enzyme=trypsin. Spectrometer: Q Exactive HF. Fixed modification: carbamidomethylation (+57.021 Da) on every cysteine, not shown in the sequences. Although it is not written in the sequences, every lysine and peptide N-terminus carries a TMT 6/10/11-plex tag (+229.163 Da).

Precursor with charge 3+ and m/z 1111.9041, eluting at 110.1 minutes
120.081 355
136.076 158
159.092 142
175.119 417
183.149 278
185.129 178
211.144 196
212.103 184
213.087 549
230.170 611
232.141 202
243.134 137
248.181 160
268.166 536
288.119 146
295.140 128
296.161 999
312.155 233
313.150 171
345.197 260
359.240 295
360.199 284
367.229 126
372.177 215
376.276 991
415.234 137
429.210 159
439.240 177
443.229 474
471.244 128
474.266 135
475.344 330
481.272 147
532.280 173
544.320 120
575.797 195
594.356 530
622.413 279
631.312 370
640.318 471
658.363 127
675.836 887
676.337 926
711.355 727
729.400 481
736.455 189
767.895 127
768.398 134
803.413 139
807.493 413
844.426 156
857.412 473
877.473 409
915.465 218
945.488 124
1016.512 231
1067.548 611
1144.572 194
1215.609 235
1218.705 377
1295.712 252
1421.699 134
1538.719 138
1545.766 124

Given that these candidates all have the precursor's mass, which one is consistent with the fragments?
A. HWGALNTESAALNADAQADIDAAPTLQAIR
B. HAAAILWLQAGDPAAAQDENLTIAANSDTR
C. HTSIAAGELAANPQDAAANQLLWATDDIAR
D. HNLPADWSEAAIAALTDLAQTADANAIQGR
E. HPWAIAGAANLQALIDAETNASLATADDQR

Selected: D, HNLPADWSEAAIAALTDLAQTADANAIQGR. Compare the matched b and y ions: 3 for A, 2 for B, 4 for C, 24 for D and 2 for E.

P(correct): 99%
What each peak is:
159.09	imm. W
175.12	y1
230.17	cleaved tag
232.14	y2
288.12	internal-SEA
360.20	y3
367.23	b1
439.24	b6 2+
481.27	b2
532.28	b7 2+
544.32	y5
575.80	b8 2+
594.36	b3
631.31	b9-H2O 2+
640.32	b9 2+
658.36	y6
675.84	b10 2+
676.34	b10 2+ iso1
711.36	b11 2+
729.40	y7
767.90	b12 2+
768.40	b12 2+ iso1
803.41	b13 2+
844.43	y8
877.47	b6
915.47	y9
1016.51	y10
1144.57	y11
1215.61	y12
1421.70	b11